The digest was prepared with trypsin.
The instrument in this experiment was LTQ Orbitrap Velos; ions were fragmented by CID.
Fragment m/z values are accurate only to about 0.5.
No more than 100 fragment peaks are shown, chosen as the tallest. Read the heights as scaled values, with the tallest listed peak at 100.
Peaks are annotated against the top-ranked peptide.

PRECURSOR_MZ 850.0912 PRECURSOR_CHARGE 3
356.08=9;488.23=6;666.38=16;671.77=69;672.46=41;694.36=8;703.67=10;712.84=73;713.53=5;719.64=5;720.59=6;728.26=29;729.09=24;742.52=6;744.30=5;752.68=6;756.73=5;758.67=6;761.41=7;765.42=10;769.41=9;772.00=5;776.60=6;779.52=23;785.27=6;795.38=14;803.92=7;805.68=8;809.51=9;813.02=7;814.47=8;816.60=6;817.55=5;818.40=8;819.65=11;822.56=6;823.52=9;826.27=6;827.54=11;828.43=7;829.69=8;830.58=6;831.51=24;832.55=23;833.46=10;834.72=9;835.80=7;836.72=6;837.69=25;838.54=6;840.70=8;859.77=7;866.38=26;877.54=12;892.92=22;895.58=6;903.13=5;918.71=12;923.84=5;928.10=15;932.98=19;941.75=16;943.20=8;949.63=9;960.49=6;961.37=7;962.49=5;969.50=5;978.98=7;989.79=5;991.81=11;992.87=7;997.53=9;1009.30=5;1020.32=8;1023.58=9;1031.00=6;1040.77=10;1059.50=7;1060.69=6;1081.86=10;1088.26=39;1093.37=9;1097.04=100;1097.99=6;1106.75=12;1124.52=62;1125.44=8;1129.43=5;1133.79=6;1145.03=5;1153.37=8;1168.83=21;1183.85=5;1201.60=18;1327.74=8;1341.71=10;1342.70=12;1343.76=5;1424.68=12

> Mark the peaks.
  765.42 y6
  866.38 y7
  997.53 y8
  1424.68 y12
  712.84 y12^2
  769.41 y13^2
  877.54 y15^2
  928.10 y16^2
  1097.04 y19^2
  356.08 b4
  694.36 b7
  795.38 b8
  1124.52 b11
  892.92 b17^2
  1023.58 b19^2
  1201.60 b22^2
  1088.26 y19-H2O^2
  932.98 b18-H2O^2
  666.38 y5 or a7
  1125.44 b11 iso1

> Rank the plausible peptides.
1. GGQIPQLTDTLPDTNMTVYDQIK	near certain

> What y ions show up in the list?
y6, y7, y8, y12, y13, y15, y16 and y19.

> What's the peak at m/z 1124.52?
m/z 1124.52 represents b11, namely the first 11 residues (GGQIPQLTDTL), charge 1+.